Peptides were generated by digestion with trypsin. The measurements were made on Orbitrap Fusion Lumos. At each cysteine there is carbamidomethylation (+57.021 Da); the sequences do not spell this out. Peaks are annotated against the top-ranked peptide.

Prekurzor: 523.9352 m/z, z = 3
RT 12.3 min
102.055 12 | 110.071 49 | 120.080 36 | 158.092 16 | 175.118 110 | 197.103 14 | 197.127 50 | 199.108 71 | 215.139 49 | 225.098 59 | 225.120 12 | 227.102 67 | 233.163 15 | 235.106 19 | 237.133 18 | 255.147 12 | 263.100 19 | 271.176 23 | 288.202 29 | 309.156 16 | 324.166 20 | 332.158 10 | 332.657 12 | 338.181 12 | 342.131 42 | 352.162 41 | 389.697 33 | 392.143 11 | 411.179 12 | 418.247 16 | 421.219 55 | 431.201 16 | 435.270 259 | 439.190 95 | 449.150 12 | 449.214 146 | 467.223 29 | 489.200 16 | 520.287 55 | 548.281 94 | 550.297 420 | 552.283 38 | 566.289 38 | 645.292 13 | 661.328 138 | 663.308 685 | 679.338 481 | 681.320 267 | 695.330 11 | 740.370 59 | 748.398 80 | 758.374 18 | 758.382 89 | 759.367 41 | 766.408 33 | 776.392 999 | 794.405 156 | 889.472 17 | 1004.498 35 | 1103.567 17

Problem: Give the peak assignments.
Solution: {"a1": 102.06, "Imm-H": 110.07, "Imm-F": 120.08, "y1-NH3": 158.09, "y1": 175.12, "int(SH-CO)": 197.10, "int(PE-CO)": 199.11, "a2": 215.14, "int(SH)": 225.10, "b2-H2O": 225.12, "int(PE)": 227.10, "int(DF-CO)": 235.11, "int(HV)": 237.13, "int(DF)": 263.10, "y2-NH3": 271.18, "y2": 288.20, "int(SHV)": 324.17, "b6-H2O(2+)": 332.16, "int(LSH)": 338.18, "int(PED)": 342.13, "int(HVD)": 352.16, "int(EDF)": 392.14, "y3-NH3": 418.25, "y3": 435.27, "int(SHVD)": 439.19, "b4-H2O": 449.21, "b4": 467.22, "b5-H2O": 548.28, "y4": 550.30, "y9(2+)": 552.28, "b5": 566.29, "y5-H2O": 661.33, "b6-H2O": 663.31, "y5": 679.34, "b6": 681.32, "y6-H2O": 758.38, "y6-NH3": 759.37, "a7": 766.41, "y6": 776.39, "b7": 794.41, "y7": 889.47, "y8": 1004.50, "y9": 1103.57}

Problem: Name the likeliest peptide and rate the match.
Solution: ELSHVDLPEDFLR (confidence 0.99)

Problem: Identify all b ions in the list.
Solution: b4, b5, b6 and b7.

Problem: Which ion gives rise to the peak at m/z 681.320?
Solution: m/z 681.320 corresponds to b6, i.e. the first 6 residues (ELSHVD), charge 1+.

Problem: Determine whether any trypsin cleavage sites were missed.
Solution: None were missed.

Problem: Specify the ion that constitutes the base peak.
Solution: Identity of m/z 776.392: y6 - the last 6 residues (PEDFLR), charge 1+.